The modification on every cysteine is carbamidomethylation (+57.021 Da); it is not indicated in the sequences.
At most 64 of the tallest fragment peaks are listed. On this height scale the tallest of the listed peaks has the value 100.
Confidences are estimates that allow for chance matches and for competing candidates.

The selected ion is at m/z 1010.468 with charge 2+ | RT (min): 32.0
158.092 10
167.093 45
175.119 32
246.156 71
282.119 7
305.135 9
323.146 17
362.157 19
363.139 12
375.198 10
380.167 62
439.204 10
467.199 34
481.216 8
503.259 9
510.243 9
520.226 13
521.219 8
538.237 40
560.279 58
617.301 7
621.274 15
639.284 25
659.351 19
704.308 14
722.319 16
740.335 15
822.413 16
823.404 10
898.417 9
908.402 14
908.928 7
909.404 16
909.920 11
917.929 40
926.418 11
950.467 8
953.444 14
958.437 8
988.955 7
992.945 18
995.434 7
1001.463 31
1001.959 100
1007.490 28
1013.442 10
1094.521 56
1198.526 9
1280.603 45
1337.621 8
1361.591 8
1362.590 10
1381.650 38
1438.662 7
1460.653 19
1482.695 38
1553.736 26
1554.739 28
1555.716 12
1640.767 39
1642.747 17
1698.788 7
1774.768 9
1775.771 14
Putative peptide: unidentified

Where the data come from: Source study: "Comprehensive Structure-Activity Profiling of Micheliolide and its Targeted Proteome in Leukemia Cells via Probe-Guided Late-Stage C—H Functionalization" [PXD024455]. In terms of species, the sample is from Homo sapiens. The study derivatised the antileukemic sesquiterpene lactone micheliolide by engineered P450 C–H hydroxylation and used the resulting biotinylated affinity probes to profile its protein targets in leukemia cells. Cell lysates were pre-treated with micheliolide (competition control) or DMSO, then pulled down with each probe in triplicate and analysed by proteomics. Recorded for this sample: strain: M9-ENL1; material: cell lysate; extract: neutravidin pull-down with biotinylated micheliolide probe. The protein sample was treated with trypsin for digestion. Spectra from Q Exactive Plus, fragmentation method HCD.